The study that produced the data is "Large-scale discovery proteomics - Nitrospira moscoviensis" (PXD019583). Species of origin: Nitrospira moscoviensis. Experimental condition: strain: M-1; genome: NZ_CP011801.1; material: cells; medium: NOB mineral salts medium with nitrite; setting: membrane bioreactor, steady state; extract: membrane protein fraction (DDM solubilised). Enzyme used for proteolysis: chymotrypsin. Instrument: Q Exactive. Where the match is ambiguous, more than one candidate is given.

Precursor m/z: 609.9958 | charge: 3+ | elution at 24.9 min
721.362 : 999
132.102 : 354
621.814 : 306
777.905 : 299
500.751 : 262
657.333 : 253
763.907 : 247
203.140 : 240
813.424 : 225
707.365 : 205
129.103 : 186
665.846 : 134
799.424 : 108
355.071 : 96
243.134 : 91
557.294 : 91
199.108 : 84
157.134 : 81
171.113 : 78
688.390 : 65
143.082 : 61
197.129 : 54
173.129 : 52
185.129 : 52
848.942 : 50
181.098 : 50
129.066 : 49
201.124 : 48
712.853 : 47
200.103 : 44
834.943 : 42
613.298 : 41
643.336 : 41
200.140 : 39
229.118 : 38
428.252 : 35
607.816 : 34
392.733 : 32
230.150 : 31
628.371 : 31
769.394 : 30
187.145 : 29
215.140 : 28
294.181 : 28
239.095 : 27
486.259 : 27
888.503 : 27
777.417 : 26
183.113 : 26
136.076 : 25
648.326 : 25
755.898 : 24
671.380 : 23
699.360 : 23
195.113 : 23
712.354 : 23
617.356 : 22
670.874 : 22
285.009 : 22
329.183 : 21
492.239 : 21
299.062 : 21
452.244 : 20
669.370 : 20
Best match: ASARQRNTDLEAQLAAL 99%
Modifications: none
Calculated monoisotopic mass: 1826.9599 Da
Error: +3.1 ppm
Matched intensity: 62%
Bond coverage: 8 of 16
Protein: Putative Outer membrane protein, OmpA/MotB family (NITMOv2_0198, A0A0K2G6R5)
Taxon: Nitrospira moscoviensis
Observed mass: 1826.966 Da
Order not fixed by the main ion series: A1-D9
Annotated peaks:
| m/z | ion |
|---|---|
| 132.102 | y1 |
| 203.140 | y2 |
| 500.751 | b9++ |
| 557.294 | b10++ |
| 621.814 | b11++ |
| 657.333 | b12++ |
| 721.362 | b13++ |
| 777.905 | b14++ |
| 813.424 | b15++ |
| 848.942 | b16++ |
| 185.129 | y2-H2O |
| 492.239 | b9-NH3++ |
| 613.298 | b11-NH3++ |
| 648.326 | b12-H2O++ |
| 712.354 | b13-H2O++ |
| 712.853 | b13-NH3++ |
| 769.394 | b14-NH3++ |
| 143.082 | AA internal |
| 200.103 | AQ internal |
| 201.124 | DL-CO internal |
| 215.140 | LE-CO internal |
| 229.118 | DL internal |
| 243.134 | LE internal |